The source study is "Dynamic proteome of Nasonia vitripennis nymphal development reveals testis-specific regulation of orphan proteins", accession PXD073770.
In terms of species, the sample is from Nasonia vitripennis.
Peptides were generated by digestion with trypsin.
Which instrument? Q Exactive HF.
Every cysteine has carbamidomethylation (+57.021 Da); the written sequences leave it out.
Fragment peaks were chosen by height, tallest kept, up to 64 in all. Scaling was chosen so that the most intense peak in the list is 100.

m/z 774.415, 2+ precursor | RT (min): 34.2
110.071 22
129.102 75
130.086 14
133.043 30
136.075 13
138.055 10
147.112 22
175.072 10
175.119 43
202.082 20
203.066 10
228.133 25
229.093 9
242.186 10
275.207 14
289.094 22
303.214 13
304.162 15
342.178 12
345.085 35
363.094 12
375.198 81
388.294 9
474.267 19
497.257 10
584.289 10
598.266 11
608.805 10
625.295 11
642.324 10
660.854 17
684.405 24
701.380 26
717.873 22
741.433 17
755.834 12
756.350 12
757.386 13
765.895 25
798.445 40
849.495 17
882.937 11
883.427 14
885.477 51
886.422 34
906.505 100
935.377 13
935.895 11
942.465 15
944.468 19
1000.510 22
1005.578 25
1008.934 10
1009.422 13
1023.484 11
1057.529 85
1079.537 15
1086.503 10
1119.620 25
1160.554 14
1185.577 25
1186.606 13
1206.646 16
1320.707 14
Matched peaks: 147.11 = y_1; 275.21 = y_2; 388.29 = y_3; 849.50 = y_8; 906.51 = y_9; 1005.58 = y_10; 1119.62 = y_11; 1206.65 = y_12; 1320.71 = y_13; 660.85 = y_13 2+; 717.87 = y_14 2+; 228.13 = b_2; 342.18 = b_3; 642.32 = b_6; 756.35 = b_8; 1160.55 = b_12; 129.10 = y_1-H2O; 130.09 = y_1-NH3; 625.30 = b_6-NH3; 765.90 = parent-NH3 2+
Proposed sequence: INNSNVGGMSSVLKK, high, 99%
Modifications: none
Elemental formula: C64H114N20O22S
Cleavages seen: 11 of 14
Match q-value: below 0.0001
Precursor neutral mass: 1546.815 Da
Order taken from the database: M9-V12